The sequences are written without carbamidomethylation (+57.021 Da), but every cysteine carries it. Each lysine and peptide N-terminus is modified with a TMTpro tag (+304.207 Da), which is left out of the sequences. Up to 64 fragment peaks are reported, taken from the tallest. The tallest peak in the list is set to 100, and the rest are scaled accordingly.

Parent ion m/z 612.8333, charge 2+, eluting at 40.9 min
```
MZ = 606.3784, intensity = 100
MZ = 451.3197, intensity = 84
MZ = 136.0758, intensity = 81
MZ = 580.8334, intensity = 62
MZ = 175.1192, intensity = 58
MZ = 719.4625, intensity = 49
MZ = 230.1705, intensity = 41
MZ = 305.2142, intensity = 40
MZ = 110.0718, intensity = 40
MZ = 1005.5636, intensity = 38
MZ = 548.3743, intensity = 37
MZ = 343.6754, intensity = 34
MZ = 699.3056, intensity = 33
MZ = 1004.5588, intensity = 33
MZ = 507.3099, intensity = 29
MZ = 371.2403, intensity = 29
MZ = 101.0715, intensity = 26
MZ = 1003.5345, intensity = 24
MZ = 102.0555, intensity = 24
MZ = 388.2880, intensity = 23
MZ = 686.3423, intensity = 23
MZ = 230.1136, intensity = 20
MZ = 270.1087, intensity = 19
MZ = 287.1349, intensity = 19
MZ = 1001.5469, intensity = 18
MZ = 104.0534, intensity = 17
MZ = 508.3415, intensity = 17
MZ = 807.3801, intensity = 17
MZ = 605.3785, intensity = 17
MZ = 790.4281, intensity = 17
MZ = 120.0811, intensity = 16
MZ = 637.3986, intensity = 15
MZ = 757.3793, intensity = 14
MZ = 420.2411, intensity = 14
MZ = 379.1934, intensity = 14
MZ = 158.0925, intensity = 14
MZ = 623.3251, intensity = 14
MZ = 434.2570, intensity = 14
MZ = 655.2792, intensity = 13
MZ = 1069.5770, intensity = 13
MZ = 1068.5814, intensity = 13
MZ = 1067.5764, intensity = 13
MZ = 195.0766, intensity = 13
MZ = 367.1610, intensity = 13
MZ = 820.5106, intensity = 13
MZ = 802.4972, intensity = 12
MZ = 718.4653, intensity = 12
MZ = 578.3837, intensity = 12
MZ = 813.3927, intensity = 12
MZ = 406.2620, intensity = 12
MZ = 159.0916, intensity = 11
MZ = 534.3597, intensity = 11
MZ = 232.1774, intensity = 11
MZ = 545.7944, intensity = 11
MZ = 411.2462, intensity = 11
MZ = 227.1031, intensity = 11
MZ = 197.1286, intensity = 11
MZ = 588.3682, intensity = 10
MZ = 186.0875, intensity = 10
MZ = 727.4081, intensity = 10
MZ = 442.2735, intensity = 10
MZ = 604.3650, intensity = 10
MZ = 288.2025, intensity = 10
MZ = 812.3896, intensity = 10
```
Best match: ELQDM(+15.99)LR, tentative, 45% / ELQDM(+15.99)IR, tentative, 45%
Leucine and isoleucine cannot be told apart here.
Fragment matches for the first candidate:
| m/z | ion |
|---|---|
| 101.0715 | Imm-Q |
| 102.0555 | Imm-E |
| 104.0534 | Imm-M |
| 158.0925 | y1-17 |
| 175.1192 | y1 |
| 288.2025 | y2 |
| 305.2142 | cleaved tag |
| 371.2403 | y3-64 |
| 406.2620 | a1 |
| 434.2570 | b1 |
| 580.8334 | parent-64^2 |
| 727.4081 | y6-64 |
| 790.4281 | b4 |

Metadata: Organism: Arabidopsis thaliana. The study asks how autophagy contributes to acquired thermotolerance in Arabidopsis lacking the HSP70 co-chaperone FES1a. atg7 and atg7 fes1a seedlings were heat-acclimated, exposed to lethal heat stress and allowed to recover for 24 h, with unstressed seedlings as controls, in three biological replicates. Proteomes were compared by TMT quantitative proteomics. The sample: material: seedlings; medium: MS solid medium. The peptides come from proteins digested with trypsin. Instrument and fragmentation method: Q Exactive HF, HCD.